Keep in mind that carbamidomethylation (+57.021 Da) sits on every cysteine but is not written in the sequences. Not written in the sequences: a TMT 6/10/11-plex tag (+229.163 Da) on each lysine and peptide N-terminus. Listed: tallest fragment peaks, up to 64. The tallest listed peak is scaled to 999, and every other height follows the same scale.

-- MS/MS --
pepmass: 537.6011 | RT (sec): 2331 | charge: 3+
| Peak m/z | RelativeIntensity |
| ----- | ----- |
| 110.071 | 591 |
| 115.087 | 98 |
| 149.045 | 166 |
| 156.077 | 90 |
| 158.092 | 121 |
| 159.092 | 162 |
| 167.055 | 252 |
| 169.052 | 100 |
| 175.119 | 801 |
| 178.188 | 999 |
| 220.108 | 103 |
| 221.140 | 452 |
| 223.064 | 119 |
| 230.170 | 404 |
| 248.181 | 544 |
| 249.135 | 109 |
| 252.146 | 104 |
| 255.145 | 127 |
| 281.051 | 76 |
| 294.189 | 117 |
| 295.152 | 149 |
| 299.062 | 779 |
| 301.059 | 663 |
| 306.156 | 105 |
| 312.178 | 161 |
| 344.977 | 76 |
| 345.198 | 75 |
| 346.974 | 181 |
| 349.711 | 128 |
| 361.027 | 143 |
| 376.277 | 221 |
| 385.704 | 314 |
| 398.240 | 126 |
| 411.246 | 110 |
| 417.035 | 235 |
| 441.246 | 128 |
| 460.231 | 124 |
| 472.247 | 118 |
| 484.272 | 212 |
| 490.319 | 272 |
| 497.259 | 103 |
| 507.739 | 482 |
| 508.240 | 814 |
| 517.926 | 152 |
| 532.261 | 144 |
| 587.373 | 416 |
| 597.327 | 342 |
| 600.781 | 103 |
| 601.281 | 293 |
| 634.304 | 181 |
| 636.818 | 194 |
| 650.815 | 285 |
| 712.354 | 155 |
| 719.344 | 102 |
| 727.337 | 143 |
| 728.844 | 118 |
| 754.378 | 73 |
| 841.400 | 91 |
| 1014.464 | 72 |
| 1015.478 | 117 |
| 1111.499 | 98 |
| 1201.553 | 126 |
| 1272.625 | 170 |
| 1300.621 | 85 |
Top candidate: DRPGDEDWVHR - confident, 99%
Mods: only the fixed ones | Theoretical neutral mass: 1609.7800 Da | Bonds covered: 7 of 10 | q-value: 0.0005 | Taxon: Homo sapiens
Interpreted peaks: 110.07 -> imm. H; 158.09 -> y_1-NH3; 159.09 -> imm. W; 175.12 -> y_1; 230.17 -> tag ion; 295.15 -> y_2-NH3; 312.18 -> y_2; 345.20 -> b_1; 385.70 -> b_5²⁺; 411.25 -> y_3; 484.27 -> b_2-NH3; 507.74 -> b_7²⁺; 597.33 -> y_4; 600.78 -> b_8²⁺; 712.35 -> y_5; 841.40 -> y_6; 1014.46 -> b_7

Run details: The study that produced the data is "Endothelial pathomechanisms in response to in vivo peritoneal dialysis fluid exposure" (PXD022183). Sampled organism(s): Homo sapiens. The protease used was trypsin. MS instrument: Q Exactive | fragmentation: HCD.